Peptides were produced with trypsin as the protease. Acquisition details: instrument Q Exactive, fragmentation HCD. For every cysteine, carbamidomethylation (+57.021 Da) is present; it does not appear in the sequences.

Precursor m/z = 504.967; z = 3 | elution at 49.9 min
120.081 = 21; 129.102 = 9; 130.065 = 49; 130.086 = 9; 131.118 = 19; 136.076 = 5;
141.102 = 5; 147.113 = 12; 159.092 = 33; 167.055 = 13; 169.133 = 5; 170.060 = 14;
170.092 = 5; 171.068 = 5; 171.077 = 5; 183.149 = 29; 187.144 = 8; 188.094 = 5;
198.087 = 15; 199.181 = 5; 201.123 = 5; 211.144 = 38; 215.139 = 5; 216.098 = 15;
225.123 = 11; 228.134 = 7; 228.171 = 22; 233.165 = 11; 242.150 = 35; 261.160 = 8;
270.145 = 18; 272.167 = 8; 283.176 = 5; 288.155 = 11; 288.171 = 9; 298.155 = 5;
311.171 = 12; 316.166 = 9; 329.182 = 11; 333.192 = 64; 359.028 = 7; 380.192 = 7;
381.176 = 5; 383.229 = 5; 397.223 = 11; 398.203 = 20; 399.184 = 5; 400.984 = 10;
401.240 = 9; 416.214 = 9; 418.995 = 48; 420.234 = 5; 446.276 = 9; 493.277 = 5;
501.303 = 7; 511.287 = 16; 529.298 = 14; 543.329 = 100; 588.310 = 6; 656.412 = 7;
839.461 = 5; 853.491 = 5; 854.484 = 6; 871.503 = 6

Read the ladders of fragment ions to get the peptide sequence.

The precursor at m/z 504.967 with charge 3+ has a neutral mass of 1511.879 Da.

Stepping through the y ions from the C-terminus, beginning from water plus a proton (19.018):
y1 147.113: +128.095 = K
y2 333.192: +186.079 = W
y3 446.276: +113.084 = L/I
y4 543.329: +97.053 = P
y5 656.412: +113.083 = L/I
y7 871.503: +215.091 = a gap that could be N + T, or Q + S
Step from the final y ion to the whole peptide (MH+): 641.38 = a gap of unknown composition

b series (read from the N-terminus; start 1.007, a proton):
b2 242.150: +241.143 = a gap that could be L/I + Q
b3 329.182: +87.032 = S
b4 416.214: +87.032 = S
b5 529.298: +113.084 = L/I

From b 529.298, y 871.503 and the neutral mass: 113.09 = L/I

Reading, N- to C-terminus: <241.143>SSLL<215.091>LPLWK (unresolved stretches are given as masses). Each L may be isoleucine.

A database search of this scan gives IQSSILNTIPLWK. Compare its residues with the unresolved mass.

241.143 Da is IQ, whose residues add up to 241.143.
215.091 Da is NT, whose residues add up to 215.091.
Whole peptide: calculated 1511.871 Da, measured 1511.879.

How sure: very high
What each peak is: y1-H2O = 129.102; y1-NH3 = 130.086; y1 = 147.113; immonium W = 159.092; int. IP-CO = 183.149; int. TI-CO = 187.144; int. QS-H2O = 198.087; int. SI = 201.123; int. IP = 211.144; int. TI = 215.139; int. QS = 216.098; b2-NH3 = 225.123; int. LN = 228.134; b2 = 242.150; int. SSI-H2O = 270.145; y4++ = 272.167; int. SSI = 288.155; b3-H2O = 311.171; y2-NH3 = 316.166; b3 = 329.182; y2 = 333.192; int. PLW = 397.223; b4-H2O = 398.203; b4-NH3 = 399.184; int. SSIL = 401.240; b4 = 416.214; y3 = 446.276; a5 = 501.303; b5-H2O = 511.287; b5 = 529.298; y4 = 543.329; y5 = 656.412; b8-H2O = 839.461; y7-H2O = 853.491; y7-NH3 = 854.484; y7 = 871.503